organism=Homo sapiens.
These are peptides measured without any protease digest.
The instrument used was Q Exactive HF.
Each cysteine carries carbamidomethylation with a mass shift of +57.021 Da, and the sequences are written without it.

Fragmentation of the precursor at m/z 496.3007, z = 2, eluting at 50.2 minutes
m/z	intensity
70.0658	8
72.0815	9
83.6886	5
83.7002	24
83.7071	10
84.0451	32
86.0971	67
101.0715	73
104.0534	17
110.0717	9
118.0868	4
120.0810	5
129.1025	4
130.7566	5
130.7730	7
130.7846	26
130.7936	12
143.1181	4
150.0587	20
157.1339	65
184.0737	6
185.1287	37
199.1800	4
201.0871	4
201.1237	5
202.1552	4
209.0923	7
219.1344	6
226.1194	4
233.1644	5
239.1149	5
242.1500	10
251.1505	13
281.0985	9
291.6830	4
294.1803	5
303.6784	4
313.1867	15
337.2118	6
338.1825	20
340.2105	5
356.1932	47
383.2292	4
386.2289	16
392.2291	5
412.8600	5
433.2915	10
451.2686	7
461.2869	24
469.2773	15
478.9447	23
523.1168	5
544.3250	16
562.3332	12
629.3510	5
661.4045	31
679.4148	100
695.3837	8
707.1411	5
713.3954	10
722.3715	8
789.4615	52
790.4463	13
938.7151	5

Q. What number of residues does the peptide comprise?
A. 9 residues in total.

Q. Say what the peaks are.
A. 118.09 -> y1 +V; 219.13 -> y2 +T; 356.19 -> y3 +H; 469.28 -> y4 +L; 291.68 -> y5^2 +L; 679.41 -> y6 +P; 340.21 -> y6^2; 185.13 -> b2 +AL; 313.19 -> b3 +Q; 201.12 -> y2-H2O; 338.18 -> y3-H2O; 451.27 -> y4-H2O; 661.40 -> y6-H2O; 789.46 -> y7-H2O; 790.45 -> y7-NH3; 392.23 -> b4-H2O; 157.13 -> a2; 226.12 -> internal QP; 239.11 -> internal HT; 242.15 -> internal LQ; 251.15 -> internal LH; 461.29 -> internal PLLH; 562.33 -> internal PLLHT; 70.07 -> imm(P); 72.08 -> imm(V); 84.05 -> imm(Q-NH3); 86.10 -> imm(L/I); 101.07 -> imm(Q); 110.07 -> imm(H)

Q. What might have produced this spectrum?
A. ALQPLLHTV (prob. 0.99)

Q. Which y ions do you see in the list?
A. y1, y2, y3, y4, y5 and y6.

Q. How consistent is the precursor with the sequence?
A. With a calculated m/z of 496.3004, the error comes to +0.6 ppm.

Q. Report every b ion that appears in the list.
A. b2 and b3.